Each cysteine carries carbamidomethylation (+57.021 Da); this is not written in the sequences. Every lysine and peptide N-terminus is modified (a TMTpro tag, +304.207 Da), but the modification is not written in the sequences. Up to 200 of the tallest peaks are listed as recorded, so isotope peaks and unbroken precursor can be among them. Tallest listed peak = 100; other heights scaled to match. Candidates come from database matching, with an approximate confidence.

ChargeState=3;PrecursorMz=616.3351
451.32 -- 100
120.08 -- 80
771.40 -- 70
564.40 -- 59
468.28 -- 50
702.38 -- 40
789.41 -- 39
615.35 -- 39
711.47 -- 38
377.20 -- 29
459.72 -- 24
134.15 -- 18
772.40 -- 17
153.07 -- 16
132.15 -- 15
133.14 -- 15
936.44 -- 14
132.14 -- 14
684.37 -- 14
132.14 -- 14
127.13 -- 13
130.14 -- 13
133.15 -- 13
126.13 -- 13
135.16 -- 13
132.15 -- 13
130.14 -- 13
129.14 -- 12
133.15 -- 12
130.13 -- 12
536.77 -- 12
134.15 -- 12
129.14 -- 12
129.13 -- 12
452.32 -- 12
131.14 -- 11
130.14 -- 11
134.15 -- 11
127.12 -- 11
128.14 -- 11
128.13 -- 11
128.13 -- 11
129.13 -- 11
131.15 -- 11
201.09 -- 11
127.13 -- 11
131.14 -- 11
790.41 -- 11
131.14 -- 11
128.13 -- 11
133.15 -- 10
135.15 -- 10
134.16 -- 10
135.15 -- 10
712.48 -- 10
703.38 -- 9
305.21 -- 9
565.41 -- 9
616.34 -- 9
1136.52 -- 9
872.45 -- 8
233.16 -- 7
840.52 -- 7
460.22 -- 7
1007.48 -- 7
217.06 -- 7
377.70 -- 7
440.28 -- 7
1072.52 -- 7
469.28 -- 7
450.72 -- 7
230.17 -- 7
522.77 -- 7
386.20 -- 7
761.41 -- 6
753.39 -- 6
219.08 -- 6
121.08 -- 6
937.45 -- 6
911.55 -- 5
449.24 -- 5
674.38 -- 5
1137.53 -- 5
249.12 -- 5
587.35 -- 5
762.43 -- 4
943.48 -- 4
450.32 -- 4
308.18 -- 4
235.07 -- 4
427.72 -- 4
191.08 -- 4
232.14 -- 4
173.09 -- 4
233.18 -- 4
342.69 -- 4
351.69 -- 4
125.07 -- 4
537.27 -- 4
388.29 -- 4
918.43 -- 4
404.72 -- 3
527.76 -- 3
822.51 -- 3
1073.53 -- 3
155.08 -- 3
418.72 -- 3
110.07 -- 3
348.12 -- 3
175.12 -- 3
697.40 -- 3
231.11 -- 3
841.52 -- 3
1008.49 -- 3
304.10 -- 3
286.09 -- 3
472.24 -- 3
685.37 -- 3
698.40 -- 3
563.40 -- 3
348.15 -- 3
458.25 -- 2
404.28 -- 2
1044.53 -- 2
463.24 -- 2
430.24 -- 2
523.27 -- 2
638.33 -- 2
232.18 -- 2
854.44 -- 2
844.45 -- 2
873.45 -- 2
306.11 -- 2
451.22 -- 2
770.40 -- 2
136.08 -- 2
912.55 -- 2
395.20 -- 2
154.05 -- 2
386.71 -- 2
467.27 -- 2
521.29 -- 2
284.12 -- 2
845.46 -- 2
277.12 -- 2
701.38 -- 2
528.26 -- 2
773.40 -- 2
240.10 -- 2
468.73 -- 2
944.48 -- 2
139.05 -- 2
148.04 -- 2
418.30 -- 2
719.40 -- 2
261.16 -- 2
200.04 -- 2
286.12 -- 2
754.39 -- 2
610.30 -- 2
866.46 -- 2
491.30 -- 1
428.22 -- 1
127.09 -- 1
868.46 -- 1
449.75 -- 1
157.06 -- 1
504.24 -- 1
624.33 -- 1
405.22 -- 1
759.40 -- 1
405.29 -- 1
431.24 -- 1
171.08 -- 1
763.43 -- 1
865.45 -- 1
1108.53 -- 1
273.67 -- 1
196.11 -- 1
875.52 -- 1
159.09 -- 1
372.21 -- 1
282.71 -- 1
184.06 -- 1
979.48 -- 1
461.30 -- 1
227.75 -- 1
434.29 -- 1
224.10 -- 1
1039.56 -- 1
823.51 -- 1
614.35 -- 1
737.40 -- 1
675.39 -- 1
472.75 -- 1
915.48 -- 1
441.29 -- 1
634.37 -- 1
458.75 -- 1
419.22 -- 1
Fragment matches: 120.08 immonium F, 121.08 immonium F isotope, 126.13 reporter ion, 127.12 reporter ion, 127.13 reporter ion, 127.13 reporter ion, 128.13 reporter ion, 128.13 reporter ion, 128.13 reporter ion, 128.14 reporter ion, 129.13 reporter ion, 129.13 reporter ion, 129.14 reporter ion, 129.14 reporter ion, 130.13 reporter ion, 130.14 reporter ion, 130.14 reporter ion, 130.14 reporter ion, 131.14 reporter ion, 131.14 reporter ion, 131.14 reporter ion, 131.15 reporter ion, 132.14 reporter ion, 132.14 reporter ion, 132.15 reporter ion, 132.15 reporter ion, 133.14 reporter ion, 133.15 reporter ion, 133.15 reporter ion, 133.15 reporter ion, 134.15 reporter ion, 134.15 reporter ion, 134.15 reporter ion, 134.16 reporter ion, 135.15 reporter ion, 135.15 reporter ion, 135.16 reporter ion, 136.08 immonium Y, 173.09 int. AE-CO, 191.08 int. M[+15.9949]A-CO, 201.09 int. AE, 217.06 int. SM[+15.9949]-H2O, 219.08 int. M[+15.9949]A, 233.16 int. FL-CO, 235.07 int. SM[+15.9949], 249.12 int. EF-CO, 261.16 int. FL, 277.12 int. EF, 282.71 y2^2+, 305.21 cleaved tag, 306.11 int. SM[+15.9949]A, 348.12 int. M[+15.9949]AE, 348.15 int. AEF, 434.29 y1-NH3, 440.28 a1, 441.29 a1 isotope, 451.32 y1, 452.32 y1 isotope, 468.28 b1, 469.28 b1 isotope, 521.29 y6-NH3^2+, 564.40 y2, 565.41 y2 isotope, 587.35 a2, 674.38 a3, 675.39 a3 isotope, 684.37 b3-H2O, 685.37 b3-H2O isotope, 702.38 b3, 703.38 b3 isotope, 711.47 y3, 712.48 y3 isotope, 761.41 a4, 771.40 b4-H2O, 772.40 b4-H2O isotope, 773.40 b4-H2O 2nd isotope, 789.41 b4, 790.41 b4 isotope, 822.51 y4-H2O, 823.51 y4-H2O isotope, 840.52 y4, 841.52 y4 isotope, 872.45 b5-CH4SO, 873.45 b5-CH4SO isotope, 911.55 y5, 912.55 y5 isotope, 918.43 b5-H2O, 936.44 b5, 937.45 b5 isotope, 943.48 b6-CH4SO, 944.48 b6-CH4SO isotope, 979.48 a6, 1007.48 b6, 1008.49 b6 isotope, 1072.52 b7-CH4SO, 1073.53 b7-CH4SO isotope, 1108.53 a7, 1136.52 b7, 1137.53 b7 isotope
Sequence: YFSSM[+15.9949]AEFLK (99%)
Elemental formula: C74[13C]14H133N13[15N]4O23S; Calculated mass: 1845.9832 Da; Precursor mass error: +0.1 ppm; Explained intensity: 77%; Bonds covered: 8 of 9; From protein: U4/U6 small nuclear ribonucleoprotein Prp31 (PRPF31, Q8WWY3); Residues: 479-488; Neutral mass: 1845.983 Da; Stretches of unproven order: F2-S3

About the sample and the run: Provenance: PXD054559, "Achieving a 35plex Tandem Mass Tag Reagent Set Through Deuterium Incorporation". The sample analysed here came from Homo sapiens. Experimental condition: material: cells. For digestion, trypsin was used. Fragmented using HCD.